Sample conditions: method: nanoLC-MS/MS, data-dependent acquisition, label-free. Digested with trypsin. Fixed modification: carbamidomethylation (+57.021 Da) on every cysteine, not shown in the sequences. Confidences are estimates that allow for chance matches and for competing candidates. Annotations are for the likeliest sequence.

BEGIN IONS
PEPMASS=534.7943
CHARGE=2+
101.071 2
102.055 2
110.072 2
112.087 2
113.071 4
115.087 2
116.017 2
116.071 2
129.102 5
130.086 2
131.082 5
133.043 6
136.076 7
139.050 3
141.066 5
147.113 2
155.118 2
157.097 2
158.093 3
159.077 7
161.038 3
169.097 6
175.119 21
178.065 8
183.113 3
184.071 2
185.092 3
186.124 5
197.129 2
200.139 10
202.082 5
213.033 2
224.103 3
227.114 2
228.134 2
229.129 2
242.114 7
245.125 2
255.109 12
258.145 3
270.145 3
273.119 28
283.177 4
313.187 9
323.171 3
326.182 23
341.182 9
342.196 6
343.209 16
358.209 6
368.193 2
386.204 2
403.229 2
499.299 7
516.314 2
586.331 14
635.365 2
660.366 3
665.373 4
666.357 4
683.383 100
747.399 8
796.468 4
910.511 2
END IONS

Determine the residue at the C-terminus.
Lysine, i.e. K.

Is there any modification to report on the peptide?
No reportable modification.

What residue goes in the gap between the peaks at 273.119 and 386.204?
Gap 113.085: leucine or isoleucine (L/I), residue mass 113.084.

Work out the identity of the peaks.
147.113 = y1+ +K; 586.331 = y5+; 683.383 = y6+ +P; 342.196 = y6++; 796.468 = y7+ +L; 202.082 = b2+ +NS; 273.119 = b3+ +A; 386.204 = b4+ +L; 129.102 = y1-H2O+; 130.086 = y1-NH3+; 665.373 = y6-H2O+; 666.357 = y6-NH3+; 184.071 = b2-H2O+; 255.109 = b3-H2O+; 368.193 = b4-H2O+; 245.125 = a3+; 358.209 = a4+; 131.082 = internal-SA-CO; 141.066 = internal-SA-H2O; 159.077 = internal-SA; 102.055 = immonium E; 112.087 = immonium R-NH3

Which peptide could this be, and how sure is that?
NSALPGEPRK
How sure: secure
Alternatives: none in contention

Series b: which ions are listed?
b2, b3 and b4.